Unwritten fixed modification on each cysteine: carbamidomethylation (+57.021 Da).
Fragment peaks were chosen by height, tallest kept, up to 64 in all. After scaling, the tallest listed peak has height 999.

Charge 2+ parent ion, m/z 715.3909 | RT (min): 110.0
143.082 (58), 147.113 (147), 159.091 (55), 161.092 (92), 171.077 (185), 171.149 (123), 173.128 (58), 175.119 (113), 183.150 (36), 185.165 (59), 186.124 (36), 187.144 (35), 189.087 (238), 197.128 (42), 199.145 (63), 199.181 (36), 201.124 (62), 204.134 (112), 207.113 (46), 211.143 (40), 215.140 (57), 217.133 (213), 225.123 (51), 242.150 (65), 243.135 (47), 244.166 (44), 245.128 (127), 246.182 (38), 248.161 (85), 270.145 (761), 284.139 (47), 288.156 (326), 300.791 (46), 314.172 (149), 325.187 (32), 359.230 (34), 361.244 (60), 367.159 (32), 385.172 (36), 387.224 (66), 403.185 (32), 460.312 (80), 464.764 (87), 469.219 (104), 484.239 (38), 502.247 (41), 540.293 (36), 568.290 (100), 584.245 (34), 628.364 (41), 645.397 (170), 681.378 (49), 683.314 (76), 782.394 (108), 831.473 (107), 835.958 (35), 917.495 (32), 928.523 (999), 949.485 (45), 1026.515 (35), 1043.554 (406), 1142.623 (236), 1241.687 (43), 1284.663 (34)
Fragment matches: 147.113 y1; 159.091 imm W; 161.092 a2; 171.077 b2-18; 171.149 internal VV-28; 173.128 internal TV-28; 187.144 internal LT-28; 189.087 b2; 197.128 internal LT-18; 199.145 internal VV; 201.124 internal TV; 215.140 internal LT; 248.161 y2; 270.145 b3-18; 284.139 internal PW; 288.156 b3; 314.172 internal VVD; 359.230 a4; 361.244 y3; 387.224 b4; 460.312 y4; 464.764 y8^2+; 469.219 internal PWGQ; 484.239 b5-18; 502.247 b5; 568.290 internal PWGQV; 628.364 y6-17; 645.397 y6; 831.473 y7; 928.523 y8; 1026.515 y9-17; 1043.554 y9; 1142.623 y10; 1241.687 y11
Rank 1: STVVDPWGQVLTK
Posterior probability: 99%
Calculated monoisotopic mass: 1428.7613 Da
Matched intensity: 75%
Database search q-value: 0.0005
Protein's organism: Rattus norvegicus

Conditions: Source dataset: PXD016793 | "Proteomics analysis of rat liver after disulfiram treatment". The material is from Rattus norvegicus. Recorded for this sample: strain: Sprague-Dawley; material: liver; treatment: disulfiram; dose: 100 mg/kg body weight; medium: standard diet; time: 12 weeks. The proteins were cleaved with trypsin. Acquisition details: instrument Q Exactive, fragmentation HCD.